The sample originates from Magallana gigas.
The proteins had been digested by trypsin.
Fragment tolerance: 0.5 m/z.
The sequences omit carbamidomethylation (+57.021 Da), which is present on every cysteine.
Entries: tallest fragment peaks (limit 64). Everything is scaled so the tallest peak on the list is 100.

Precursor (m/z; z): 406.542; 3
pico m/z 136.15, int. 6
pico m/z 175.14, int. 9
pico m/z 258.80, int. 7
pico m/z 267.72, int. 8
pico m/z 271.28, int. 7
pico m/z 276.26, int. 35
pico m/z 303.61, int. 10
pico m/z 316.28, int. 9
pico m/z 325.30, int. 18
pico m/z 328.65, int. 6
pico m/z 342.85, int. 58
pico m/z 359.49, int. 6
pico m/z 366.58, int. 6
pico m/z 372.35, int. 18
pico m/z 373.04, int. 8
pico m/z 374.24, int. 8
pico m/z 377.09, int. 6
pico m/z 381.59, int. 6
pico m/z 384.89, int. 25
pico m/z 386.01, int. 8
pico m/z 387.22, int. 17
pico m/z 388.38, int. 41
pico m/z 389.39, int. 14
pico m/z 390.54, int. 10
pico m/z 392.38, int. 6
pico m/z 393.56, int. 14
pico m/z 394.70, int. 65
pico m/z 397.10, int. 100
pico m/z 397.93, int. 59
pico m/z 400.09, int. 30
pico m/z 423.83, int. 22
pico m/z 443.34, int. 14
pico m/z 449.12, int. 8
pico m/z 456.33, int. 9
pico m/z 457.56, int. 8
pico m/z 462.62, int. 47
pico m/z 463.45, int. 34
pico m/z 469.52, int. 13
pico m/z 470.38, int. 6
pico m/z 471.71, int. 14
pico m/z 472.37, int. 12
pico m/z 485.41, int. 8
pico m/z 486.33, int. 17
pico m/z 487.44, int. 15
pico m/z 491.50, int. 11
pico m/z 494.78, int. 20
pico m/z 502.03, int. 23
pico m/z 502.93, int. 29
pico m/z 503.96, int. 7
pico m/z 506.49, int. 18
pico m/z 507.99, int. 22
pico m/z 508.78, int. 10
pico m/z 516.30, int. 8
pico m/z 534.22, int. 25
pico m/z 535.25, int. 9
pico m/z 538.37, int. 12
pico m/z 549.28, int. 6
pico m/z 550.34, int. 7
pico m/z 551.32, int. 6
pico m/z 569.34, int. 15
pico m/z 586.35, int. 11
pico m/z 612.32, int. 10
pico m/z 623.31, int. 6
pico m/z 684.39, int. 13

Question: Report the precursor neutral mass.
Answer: That works out to 1216.604 Da: (m/z − 1.00728) × 3.

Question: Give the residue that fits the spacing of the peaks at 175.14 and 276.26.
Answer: Gap of 101.12 observed, consistent with residue mass 101.05 for threonine (T).

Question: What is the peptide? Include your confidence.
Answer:
* LRADLDEETR (99%)

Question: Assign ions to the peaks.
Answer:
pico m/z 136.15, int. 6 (?)
pico m/z 175.14, int. 9 (y1)
pico m/z 258.80, int. 7 (?)
pico m/z 267.72, int. 8 (y4 2+)
pico m/z 271.28, int. 7 (?)
pico m/z 276.26, int. 35 (y2)
pico m/z 303.61, int. 10 (?)
pico m/z 316.28, int. 9 (?)
pico m/z 325.30, int. 18 (y5 2+)
pico m/z 328.65, int. 6 (?)
pico m/z 342.85, int. 58 (b6 2+)
pico m/z 359.49, int. 6 (?)
pico m/z 366.58, int. 6 (?)
pico m/z 372.35, int. 18 (?)
pico m/z 373.04, int. 8 (?)
pico m/z 374.24, int. 8 (?)
pico m/z 377.09, int. 6 (?)
pico m/z 381.59, int. 6 (y6 2+)
pico m/z 384.89, int. 25 (?)
pico m/z 386.01, int. 8 (?)
pico m/z 387.22, int. 17 (y3-H2O)
pico m/z 388.38, int. 41 (?)
pico m/z 389.39, int. 14 (?)
pico m/z 390.54, int. 10 (?)
pico m/z 392.38, int. 6 (?)
pico m/z 393.56, int. 14 (?)
pico m/z 394.70, int. 65 (?)
pico m/z 397.10, int. 100 (?)
pico m/z 397.93, int. 59 (?)
pico m/z 400.09, int. 30 (?)
pico m/z 423.83, int. 22 (?)
pico m/z 443.34, int. 14 (?)
pico m/z 449.12, int. 8 (?)
pico m/z 456.33, int. 9 (b4)
pico m/z 457.56, int. 8 (?)
pico m/z 462.62, int. 47 (?)
pico m/z 463.45, int. 34 (?)
pico m/z 469.52, int. 13 (?)
pico m/z 470.38, int. 6 (?)
pico m/z 471.71, int. 14 (b8 2+)
pico m/z 472.37, int. 12 (?)
pico m/z 485.41, int. 8 (?)
pico m/z 486.33, int. 17 (?)
pico m/z 487.44, int. 15 (?)
pico m/z 491.50, int. 11 (?)
pico m/z 494.78, int. 20 (?)
pico m/z 502.03, int. 23 (?)
pico m/z 502.93, int. 29 (?)
pico m/z 503.96, int. 7 (?)
pico m/z 506.49, int. 18 (?)
pico m/z 507.99, int. 22 (?)
pico m/z 508.78, int. 10 (?)
pico m/z 516.30, int. 8 (?)
pico m/z 534.22, int. 25 (y4)
pico m/z 535.25, int. 9 (y4 isotope)
pico m/z 538.37, int. 12 (?)
pico m/z 549.28, int. 6 (?)
pico m/z 550.34, int. 7 (?)
pico m/z 551.32, int. 6 (?)
pico m/z 569.34, int. 15 (b5)
pico m/z 586.35, int. 11 (?)
pico m/z 612.32, int. 10 (?)
pico m/z 623.31, int. 6 (?)
pico m/z 684.39, int. 13 (b6)

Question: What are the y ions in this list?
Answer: y1, y2, y4, y5 and y6.

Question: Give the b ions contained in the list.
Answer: b4, b5, b6 and b8.

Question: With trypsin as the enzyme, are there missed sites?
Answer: 1; cleavage was missed after R2.